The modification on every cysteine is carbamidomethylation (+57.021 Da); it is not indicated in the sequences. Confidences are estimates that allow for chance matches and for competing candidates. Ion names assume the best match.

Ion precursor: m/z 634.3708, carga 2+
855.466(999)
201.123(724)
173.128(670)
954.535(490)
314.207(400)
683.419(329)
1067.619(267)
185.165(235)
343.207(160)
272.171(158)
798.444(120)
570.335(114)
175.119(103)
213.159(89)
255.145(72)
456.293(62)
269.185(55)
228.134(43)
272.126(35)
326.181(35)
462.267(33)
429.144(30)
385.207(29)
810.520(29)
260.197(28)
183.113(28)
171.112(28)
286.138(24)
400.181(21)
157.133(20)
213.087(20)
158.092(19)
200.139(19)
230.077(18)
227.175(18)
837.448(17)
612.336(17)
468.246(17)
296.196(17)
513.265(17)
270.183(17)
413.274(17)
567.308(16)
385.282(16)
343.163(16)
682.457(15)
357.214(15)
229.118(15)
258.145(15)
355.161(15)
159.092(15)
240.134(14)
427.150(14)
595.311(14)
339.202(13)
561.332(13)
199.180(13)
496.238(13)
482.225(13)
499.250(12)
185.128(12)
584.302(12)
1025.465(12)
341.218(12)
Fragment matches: 175.119 [y1], 272.171 [y2], 343.207 [y3], 456.293 [y4], 570.335 [y5], 683.419 [y6], 798.444 [y7], 855.466 [y8], 954.535 [y9], 1067.619 [y10], 201.123 [b2], 314.207 [b3], 413.274 [b4], 158.092 [y1-NH3], 255.145 [y2-NH3], 326.181 [y3-NH3], 837.448 [y8-H2O], 183.113 [b2-H2O], 296.196 [b3-H2O], 567.308 [b6-H2O], 173.128 [a2], 385.282 [a4], 157.133 [internal-IA-CO], 185.128 [internal-IA], 185.165 [internal-LV-CO], 199.180 [internal-IL-CO], 200.139 [internal-LN-CO], 213.159 [internal-LV], 227.175 [internal-IL], 228.134 [internal-LN], 229.118 [internal-DL], 270.183 [internal-LVG], 272.126 [internal-VGD], 286.138 [internal-GDL], 341.218 [internal-LNI], 343.163 [internal-DLN], 385.207 [internal-LVGD], 400.181 [internal-GDLN]
First choice: SILVGDLNIAPR, firm, 99%
Modifications: none
Monoisotopic mass: 1266.7296 Da
Precursor mass error: -2.0 ppm
Explained intensity: 92%
Protein's organism: Ruegeria pomeroyi
Order taken from the database: S1-I2

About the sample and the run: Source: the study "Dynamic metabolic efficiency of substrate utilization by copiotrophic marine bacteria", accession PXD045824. The study covers Alteromonas macleodii and Ruegeria pomeroyi DSS-3. Sample details: strain: DSS-3; material: cells; medium: acetate. The proteins underwent trypsin digestion. MS used: Orbitrap Fusion.